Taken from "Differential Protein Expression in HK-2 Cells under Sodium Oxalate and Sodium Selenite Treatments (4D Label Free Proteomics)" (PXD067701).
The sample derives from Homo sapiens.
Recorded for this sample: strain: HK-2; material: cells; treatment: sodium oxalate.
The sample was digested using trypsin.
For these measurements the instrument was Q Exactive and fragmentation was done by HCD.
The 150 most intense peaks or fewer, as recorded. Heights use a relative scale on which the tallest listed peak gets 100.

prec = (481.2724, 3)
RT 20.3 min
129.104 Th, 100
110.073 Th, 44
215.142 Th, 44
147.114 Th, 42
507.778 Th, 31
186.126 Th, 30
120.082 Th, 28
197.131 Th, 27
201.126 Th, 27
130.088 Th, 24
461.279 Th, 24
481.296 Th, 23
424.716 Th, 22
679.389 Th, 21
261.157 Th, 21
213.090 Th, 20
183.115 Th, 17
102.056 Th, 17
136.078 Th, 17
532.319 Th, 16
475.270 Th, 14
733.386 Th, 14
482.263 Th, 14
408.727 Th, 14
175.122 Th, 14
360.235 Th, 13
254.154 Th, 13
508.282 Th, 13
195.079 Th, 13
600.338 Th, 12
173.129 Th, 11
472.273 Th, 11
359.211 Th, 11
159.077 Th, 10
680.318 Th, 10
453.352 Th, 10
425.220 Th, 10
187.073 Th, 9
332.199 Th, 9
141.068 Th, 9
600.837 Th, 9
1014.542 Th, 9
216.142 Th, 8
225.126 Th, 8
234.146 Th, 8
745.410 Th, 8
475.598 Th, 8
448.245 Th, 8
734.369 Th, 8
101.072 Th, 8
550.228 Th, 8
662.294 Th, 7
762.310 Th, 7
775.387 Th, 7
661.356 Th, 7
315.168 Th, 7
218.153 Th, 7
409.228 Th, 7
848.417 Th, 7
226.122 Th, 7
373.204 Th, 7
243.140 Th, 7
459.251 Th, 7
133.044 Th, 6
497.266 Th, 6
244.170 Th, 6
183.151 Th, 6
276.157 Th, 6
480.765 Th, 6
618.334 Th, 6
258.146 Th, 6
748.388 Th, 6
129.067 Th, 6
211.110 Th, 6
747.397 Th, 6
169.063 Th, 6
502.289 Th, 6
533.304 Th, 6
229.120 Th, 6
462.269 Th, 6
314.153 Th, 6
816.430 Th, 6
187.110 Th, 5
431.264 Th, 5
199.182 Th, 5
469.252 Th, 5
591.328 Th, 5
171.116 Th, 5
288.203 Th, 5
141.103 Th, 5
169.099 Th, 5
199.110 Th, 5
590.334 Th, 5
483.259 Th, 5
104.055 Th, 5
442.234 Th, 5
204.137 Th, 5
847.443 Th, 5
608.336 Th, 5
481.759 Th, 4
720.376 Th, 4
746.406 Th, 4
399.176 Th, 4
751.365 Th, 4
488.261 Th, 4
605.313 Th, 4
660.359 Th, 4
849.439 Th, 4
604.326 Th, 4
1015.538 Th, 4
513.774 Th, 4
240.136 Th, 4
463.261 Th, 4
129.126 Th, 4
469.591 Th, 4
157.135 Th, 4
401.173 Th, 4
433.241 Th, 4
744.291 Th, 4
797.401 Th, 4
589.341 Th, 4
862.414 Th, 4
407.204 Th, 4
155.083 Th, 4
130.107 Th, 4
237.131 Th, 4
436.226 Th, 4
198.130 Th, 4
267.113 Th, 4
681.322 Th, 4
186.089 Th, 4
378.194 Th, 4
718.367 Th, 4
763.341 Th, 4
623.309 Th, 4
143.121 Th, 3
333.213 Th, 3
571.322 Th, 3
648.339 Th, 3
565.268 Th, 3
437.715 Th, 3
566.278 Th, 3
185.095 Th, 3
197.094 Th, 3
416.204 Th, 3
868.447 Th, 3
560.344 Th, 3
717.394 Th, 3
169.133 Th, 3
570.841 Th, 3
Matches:
  ELGKPTHFTVNAK (firm, 99%)
Molecular formula: C65H104N18O19 | Calculated mass: 1440.7725 Da | Precursor mass error: +15.8 ppm | Backbone bonds with an ion: 10 of 12 | Protein match: Filamin-A (FLNA, P21333) | Position in protein: 888-900 | Neutral mass: 1440.795 Da | Residues whose order the peaks leave open: E1-L2, G3-K4
Marked peaks:
  147.11 y(1)
  218.15 y(2)
  332.20 y(3)
  431.26 y(4)
  532.32 y(5)
  679.39 y(6)
  816.43 y(7)
  408.73 y(7) 2+
  459.25 y(8) 2+
  1014.54 y(9)
  507.78 y(9) 2+
  600.34 y(11) 2+
  243.14 b(2)
  648.34 b(12) 2+
  129.10 y(1)-H2O
  130.09 y(1)-NH3
  201.13 y(2)-NH3
  315.17 y(3)-NH3
  258.15 y(5)-NH3 2+
  591.33 y(11)-H2O 2+
  225.13 b(2)-H2O
  254.15 b(5)-H2O 2+
  608.34 b(6)-H2O
  745.41 b(7)-H2O
  373.20 b(7)-H2O 2+
  497.27 b(9)-H2O 2+
  604.33 b(11)-NH3 2+
  102.06 a(1)
  215.14 a(2)
  475.27 p-H2O 3+
  475.60 p-NH3 3+
  110.07 imm(H)
  120.08 imm(F)
  130.11 y(1)-H2O isotope
  409.23 y(7) 2+ isotope
  508.28 y(9) 2+ isotope
  600.84 y(11) 2+ isotope
  1015.54 y(9) isotope